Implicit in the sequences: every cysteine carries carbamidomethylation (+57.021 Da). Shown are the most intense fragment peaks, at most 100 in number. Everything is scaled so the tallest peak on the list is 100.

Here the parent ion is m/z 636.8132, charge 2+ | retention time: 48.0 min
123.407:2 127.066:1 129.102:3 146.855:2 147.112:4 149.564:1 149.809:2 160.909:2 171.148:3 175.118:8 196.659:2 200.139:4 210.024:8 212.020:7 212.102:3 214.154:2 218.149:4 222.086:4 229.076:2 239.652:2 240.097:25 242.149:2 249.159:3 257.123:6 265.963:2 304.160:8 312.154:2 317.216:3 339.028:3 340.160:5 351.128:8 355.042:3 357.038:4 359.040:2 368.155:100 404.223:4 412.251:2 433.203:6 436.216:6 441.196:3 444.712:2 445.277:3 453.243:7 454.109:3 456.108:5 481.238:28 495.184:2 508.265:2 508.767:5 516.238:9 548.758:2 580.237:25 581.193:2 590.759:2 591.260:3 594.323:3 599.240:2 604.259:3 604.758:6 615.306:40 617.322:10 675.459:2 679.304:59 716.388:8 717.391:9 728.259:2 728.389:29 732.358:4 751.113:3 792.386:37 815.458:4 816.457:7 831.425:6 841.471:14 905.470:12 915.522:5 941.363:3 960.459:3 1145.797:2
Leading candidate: [Gln->pyro-Glu]-QQQLIVM[Oxidation]EER
Certainty: 99%
Modifications: cyclisation to pyroglutamate on the N-terminus and oxidation on M7; Formula: C53H89N15O19S; Theoretical neutral mass: 1271.6180 Da; Mass error: -4.8 ppm; Explained intensity: 70%; Bonds covered: 8 of 9; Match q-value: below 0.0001; Precursor neutral mass: 1271.612 Da
Peak assignments: 175.12 y1 | 304.16 y2 | 433.20 y3 | 580.24 y4 | 679.30 y5 | 340.16 y5++ | 792.39 y6 | 905.47 y7 | 453.24 y7++ | 240.10 b2 | 368.16 b3 | 481.24 b4 | 594.32 b5 | 516.24 y4-CH4SO | 615.31 y5-CH4SO | 728.39 y6-CH4SO | 841.47 y7-CH4SO | 508.27 y8-H2O++ | 222.09 b2-H2O | 351.13 b3-NH3 | 212.10 a2 | 214.15 int QL-CO | 242.15 int QL | 257.12 int QQ

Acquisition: The protein sample was treated with trypsin for digestion. Fragment spectra were generated by HCD and measured on Orbitrap Fusion Lumos.